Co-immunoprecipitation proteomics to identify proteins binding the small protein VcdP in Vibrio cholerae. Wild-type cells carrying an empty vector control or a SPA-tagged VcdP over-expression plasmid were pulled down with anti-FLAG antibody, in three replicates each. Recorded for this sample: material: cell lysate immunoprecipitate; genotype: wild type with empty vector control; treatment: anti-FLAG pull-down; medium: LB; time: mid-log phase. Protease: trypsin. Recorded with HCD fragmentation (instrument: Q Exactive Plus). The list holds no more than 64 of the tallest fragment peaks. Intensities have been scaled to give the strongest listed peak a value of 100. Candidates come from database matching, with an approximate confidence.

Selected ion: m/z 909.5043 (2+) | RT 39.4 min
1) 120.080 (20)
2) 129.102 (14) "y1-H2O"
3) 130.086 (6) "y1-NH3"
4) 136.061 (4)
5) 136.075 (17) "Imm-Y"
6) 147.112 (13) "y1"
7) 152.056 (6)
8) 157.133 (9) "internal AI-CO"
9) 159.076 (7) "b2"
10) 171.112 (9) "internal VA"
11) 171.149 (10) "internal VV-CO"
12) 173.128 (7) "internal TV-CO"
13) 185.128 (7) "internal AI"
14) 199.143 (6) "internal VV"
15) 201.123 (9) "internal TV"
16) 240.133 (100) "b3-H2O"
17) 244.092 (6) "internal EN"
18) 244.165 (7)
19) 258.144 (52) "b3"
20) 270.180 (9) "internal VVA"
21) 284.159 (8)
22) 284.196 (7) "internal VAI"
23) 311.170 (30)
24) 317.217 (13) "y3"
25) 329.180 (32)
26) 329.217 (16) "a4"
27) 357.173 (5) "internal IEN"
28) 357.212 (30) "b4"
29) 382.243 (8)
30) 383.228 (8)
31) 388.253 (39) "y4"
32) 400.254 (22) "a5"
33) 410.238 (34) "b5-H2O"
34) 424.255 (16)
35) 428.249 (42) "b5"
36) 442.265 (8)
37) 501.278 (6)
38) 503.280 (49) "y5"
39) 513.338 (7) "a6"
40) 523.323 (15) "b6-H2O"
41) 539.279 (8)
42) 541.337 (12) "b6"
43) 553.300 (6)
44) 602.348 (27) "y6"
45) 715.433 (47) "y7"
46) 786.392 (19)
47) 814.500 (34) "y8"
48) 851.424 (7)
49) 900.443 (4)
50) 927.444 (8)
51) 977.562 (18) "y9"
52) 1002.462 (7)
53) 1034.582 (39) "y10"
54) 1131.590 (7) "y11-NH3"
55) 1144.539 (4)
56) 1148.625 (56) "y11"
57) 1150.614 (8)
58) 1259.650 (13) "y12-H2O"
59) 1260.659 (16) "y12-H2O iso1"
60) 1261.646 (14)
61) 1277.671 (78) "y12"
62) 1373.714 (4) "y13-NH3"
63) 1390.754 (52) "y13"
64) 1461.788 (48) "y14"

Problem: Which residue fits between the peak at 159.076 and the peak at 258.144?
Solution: A gap of 99.068 fits valine (V), residue mass 99.068.

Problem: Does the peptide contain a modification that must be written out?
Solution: No modification to report.

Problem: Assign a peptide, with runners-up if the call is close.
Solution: GTVVAIENGYVLVDAGLK
Certainty: high, 99%

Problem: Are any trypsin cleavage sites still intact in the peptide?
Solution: None were missed.